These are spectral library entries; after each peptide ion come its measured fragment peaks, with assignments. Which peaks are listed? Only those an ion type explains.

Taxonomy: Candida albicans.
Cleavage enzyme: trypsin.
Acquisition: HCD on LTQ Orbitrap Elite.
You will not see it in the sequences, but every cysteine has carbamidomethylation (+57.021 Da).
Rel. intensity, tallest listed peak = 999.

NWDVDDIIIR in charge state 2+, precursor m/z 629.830
158.094 118 y(1)-NH3
159.092 738 immonium W
175.120 689 y(1)
273.136 950 a(2)
284.104 208 b(2)-NH3
288.204 180 y(2)
301.131 206 b(2)
401.290 121 y(3)
416.156 150 b(3)
514.374 381 y(4)
621.314 112 prec-NH3²⁺
744.431 475 y(6)
843.496 552 y(7)
958.528 999 y(8)
Assignment confidence: 99%

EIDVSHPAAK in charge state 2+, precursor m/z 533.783
102.056 202 a(1)
110.072 783 immonium H
129.103 651 y(1)-H2O
130.087 416 y(1)-NH3
147.113 594 y(1)
200.140 68 y(2)-H2O
201.124 110 y(2)-NH3
215.140 999 a(2)
218.151 161 y(2)
225.124 161 b(2)-H2O
240.135 125 internal PAA
243.134 65 b(2)
289.186 75 y(3)
340.152 151 b(3)-H2O
386.242 781 y(4)
412.718 63 y(8)²⁺
439.195 121 internal DVSH
610.337 296 y(6)
709.398 107 y(7)
824.431 386 y(8)
Assignment confidence: 99%